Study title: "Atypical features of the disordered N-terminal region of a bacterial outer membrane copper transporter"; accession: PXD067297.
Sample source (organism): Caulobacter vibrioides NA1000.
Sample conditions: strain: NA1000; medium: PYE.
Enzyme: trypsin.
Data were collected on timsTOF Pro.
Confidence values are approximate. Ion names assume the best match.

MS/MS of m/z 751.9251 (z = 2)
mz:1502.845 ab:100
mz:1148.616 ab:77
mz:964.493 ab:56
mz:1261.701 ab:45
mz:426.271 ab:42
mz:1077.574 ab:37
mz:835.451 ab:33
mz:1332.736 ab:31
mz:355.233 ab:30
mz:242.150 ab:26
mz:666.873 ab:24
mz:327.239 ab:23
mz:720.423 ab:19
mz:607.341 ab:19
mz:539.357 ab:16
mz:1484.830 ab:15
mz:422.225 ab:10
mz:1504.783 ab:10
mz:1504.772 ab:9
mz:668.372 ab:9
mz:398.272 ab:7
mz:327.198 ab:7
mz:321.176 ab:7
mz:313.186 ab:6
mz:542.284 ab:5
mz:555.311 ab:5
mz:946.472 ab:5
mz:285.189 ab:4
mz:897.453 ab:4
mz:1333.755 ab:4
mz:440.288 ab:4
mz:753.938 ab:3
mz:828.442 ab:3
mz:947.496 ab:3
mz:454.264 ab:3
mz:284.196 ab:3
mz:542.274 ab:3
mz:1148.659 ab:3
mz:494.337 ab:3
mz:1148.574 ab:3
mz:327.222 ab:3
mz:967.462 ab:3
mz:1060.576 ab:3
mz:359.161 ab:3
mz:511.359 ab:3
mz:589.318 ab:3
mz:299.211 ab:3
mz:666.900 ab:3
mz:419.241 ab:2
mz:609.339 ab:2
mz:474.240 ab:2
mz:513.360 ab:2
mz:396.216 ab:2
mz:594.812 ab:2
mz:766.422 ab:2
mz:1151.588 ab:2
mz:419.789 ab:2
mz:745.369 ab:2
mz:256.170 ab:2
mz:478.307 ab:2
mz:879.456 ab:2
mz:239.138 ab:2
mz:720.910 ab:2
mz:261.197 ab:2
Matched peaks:
242.150 b3
284.196 int(VAI)
321.176 y3
327.239 a4
355.233 b4
422.225 y4
426.271 b5
474.240 y8-NH3++
511.359 a6
539.357 b6
607.341 y5
666.873 y12++
720.423 y6
835.451 y7
964.493 y8
1077.574 y9
1148.616 y10
1261.701 y11
1332.736 y12
1502.845 prec
Plausible peptides: {"AVAIAIEDIK[+57.0215]TSSK": "good"}
Calculated mass: 1501.8352 Da; Share of listed intensity explained: 78%; Backbone bonds with an ion: 10 of 13; From protein: Chaperonin GroEL (groEL, B8H163); Residues: 123-136; Species: Caulobacter vibrioides; Neutral mass: 1501.836 Da; Stretches of unproven order: A1-V2, S12-K14